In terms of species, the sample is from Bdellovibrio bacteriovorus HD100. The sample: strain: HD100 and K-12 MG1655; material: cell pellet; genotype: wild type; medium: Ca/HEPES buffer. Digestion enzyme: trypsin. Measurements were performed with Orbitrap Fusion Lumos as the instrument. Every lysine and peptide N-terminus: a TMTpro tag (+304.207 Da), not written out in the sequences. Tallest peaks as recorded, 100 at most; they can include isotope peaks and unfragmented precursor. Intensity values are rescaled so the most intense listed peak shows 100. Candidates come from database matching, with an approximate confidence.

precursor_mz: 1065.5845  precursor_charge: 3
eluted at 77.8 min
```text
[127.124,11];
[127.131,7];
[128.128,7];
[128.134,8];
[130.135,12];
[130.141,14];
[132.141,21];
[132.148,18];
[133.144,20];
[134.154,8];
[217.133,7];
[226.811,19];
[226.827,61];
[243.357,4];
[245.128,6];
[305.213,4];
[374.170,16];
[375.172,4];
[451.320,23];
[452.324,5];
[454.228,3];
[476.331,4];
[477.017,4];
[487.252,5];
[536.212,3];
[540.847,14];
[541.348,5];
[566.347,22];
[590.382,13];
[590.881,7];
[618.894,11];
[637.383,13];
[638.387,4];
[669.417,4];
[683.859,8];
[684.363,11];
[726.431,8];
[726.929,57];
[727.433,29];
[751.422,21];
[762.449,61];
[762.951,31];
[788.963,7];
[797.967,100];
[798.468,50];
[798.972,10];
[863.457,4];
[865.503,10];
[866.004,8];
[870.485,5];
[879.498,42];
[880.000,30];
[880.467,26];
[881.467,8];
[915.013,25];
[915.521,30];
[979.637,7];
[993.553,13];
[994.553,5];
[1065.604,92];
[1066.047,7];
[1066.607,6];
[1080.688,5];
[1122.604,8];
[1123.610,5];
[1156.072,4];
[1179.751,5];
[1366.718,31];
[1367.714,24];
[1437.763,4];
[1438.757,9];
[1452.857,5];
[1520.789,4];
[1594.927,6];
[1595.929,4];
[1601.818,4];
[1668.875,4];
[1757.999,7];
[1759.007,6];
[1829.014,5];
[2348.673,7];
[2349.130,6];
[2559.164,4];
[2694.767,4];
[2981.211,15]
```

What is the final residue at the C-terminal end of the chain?
K (lysine).

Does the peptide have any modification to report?
No modifications to list.

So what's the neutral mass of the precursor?
3193.732 Da, found by subtracting 1.00728 from the m/z and multiplying the difference by 3.

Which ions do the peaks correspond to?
{"451.320": "y1", "566.347": "y2", "637.383": "y3", "751.422": "y4", "880.467": "y5", "993.553": "y6", "1122.604": "y7", "1366.718": "y9", "683.859": "y9++", "1437.763": "y10", "979.637": "b3", "1080.688": "b4", "540.847": "b4++", "1179.751": "b5", "590.382": "b5++", "618.894": "b6++", "669.417": "b7++", "1452.857": "b8", "726.929": "b8++", "762.449": "b9++", "1594.927": "b10", "797.967": "b10++", "1757.999": "b11", "879.498": "b11++", "1829.014": "b12", "915.013": "b12++", "788.963": "b10-H2O++", "870.485": "b11-H2O++", "217.133": "int(PF-CO)", "245.128": "int(PF)", "374.170": "int(PFE)", "487.252": "int(PFEI)", "305.213": "intact tag", "127.124": "reporter ion", "127.131": "reporter ion", "128.128": "reporter ion", "128.134": "reporter ion", "130.135": "reporter ion", "130.141": "reporter ion", "132.141": "reporter ion", "132.148": "reporter ion", "133.144": "reporter ion", "134.154": "reporter ion", "375.172": "int(PFE) iso1", "452.324": "y1 iso1", "541.348": "b4++ iso1", "590.881": "b5++ iso1", "638.387": "y3 iso1", "684.363": "y9++ iso1", "727.433": "b8++ iso1", "762.951": "b9++ iso1", "798.468": "b10++ iso1", "798.972": "b10++ iso2", "880.000": "b11++ iso1", "881.467": "y5 iso1", "915.521": "b12++ iso1", "994.553": "y6 iso1", "1123.610": "y7 iso1", "1367.714": "y9 iso1", "1595.929": "b10 iso1", "1759.007": "b11 iso1"}

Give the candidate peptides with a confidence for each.
KELTVGTDAAYAPFEIENADK (99%)

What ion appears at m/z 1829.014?
Ion: b12. m/z: 1829.014. Corresponds to the first 12 residues (KELTVGTDAAYA), charge 1+.

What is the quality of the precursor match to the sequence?
The mass error is -0.4 ppm, as the calculated m/z is 1065.5849.